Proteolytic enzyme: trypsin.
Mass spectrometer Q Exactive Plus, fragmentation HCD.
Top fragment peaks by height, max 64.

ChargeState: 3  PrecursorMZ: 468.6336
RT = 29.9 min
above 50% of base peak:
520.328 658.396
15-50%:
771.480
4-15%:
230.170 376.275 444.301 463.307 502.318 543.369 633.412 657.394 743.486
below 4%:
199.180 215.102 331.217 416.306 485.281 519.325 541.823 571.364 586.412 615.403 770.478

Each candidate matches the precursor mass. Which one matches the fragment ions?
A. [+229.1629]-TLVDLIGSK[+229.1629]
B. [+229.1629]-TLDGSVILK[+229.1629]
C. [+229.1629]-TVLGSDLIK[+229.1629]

A, i.e. [+229.1629]-TLVDLIGSK[+229.1629].

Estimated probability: 99%
Fragment ions: 215.102 VD internal; 230.170 whole tag; 331.217 b_1; 376.275 y_1; 416.306 a_2; 444.301 b_2; 463.307 y_2; 502.318 y_3-H2O; 520.328 y_3; 543.369 b_3; 615.403 y_4-H2O; 633.412 y_4; 658.396 b_4; 743.486 a_5; 771.480 b_5